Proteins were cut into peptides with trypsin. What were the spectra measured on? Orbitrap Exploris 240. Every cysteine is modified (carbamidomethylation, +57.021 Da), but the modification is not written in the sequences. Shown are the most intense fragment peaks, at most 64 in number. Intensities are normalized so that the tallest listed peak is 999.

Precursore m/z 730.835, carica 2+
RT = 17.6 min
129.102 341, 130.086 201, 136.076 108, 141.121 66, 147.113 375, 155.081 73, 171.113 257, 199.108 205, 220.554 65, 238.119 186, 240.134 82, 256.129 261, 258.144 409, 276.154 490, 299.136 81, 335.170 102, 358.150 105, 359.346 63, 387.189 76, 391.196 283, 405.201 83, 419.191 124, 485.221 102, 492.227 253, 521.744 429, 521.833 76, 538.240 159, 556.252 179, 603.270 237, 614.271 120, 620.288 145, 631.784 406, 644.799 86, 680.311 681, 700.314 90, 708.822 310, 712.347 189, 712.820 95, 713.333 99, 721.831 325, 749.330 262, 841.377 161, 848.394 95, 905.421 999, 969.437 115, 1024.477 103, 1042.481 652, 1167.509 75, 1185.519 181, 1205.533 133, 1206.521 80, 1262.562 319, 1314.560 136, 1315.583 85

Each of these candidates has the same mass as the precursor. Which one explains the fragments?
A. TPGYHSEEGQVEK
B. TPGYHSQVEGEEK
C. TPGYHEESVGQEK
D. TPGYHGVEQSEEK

TPGYHGVEQSEEK, listed as D. Matched b and y ion counts: 16 for A, 17 for B, 16 for C and 25 for D.

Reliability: high
Identified fragments: 147.113 y1, 276.154 y2, 405.201 y3, 492.227 y4, 620.288 y5, 749.330 y6, 848.394 y7, 905.421 y8, 1042.481 y9, 521.744 y9++, 1205.533 y10, 603.270 y10++, 1262.562 y11, 631.784 y11++, 680.311 y12++, 199.108 b2, 256.129 b3, 419.191 b4, 556.252 b5, 712.347 b7, 841.377 b8, 969.437 b9, 485.221 b9++, 1185.519 b11, 1314.560 b12, 129.102 y1-H2O, 130.086 y1-NH3, 258.144 y2-H2O, 387.189 y3-H2O, 1024.477 y9-H2O, 238.119 b3-H2O, 538.240 b5-H2O, 1167.509 b11-H2O, 171.113 a2, 391.196 a4, 721.831 p-H2O++, 155.081 int PG, 358.150 int GYH, 136.076 imm(Y)